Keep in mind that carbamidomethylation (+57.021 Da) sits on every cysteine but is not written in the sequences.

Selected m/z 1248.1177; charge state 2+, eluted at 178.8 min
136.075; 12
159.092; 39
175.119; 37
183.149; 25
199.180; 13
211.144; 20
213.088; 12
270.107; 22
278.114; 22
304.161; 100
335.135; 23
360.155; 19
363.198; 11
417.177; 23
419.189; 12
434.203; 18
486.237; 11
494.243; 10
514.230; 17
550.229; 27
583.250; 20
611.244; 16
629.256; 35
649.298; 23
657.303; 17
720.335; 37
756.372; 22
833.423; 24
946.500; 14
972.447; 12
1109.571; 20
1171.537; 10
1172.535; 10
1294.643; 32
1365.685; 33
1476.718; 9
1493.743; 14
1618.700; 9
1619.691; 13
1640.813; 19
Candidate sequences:
1. LLPDGPFDFQAGQYLLAVMDER [99%]
Mods: none; Molecular formula: C114H171N27O34S; Matched intensity: 69%; Cleavages seen: 13 of 21; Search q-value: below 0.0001; Neutral mass: 2494.221 Da
Peaks accounted for: 304.161 is y2, 720.335 is y6, 175.119 is y1, 629.256 is int. PDGPFD, 1365.685 is y12, 1294.643 is y11, 550.229 is y4, 183.149 is int. LP-28, 833.423 is y7, 649.298 is y5, 417.177 is int. DGPF, 270.107 is int. PDG, 211.144 is int. LP, 1109.571 is y9, 360.155 is int. PFD, 1640.813 is y14, 514.230 is int. PDGPF, 946.500 is y8, 1493.743 is y13, 199.180 is a2, 213.088 is int. PD, 136.075 is immonium Y, 419.189 is y3, 1476.718 is y13-17
Probably mixed in: NYGVIYDTNAWTDVLPLWGGDSMAQTDVYMTSR (3+), giving 278.114 is b2, 335.135 is b3, 363.198 is y3, 434.203 is b4, 657.303 is y5, 756.372 is y6, 972.447 is y8, 1171.537 is y10

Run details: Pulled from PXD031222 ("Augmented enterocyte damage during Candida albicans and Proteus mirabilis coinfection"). The study's record names Candida albicans and Proteus mirabilis HI4320. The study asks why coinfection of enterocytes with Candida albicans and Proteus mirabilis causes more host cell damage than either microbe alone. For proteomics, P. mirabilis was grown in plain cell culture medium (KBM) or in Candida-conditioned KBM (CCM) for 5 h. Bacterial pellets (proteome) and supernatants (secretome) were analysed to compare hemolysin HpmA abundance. Proteins were digested with trypsin. The data come from Q Exactive HF.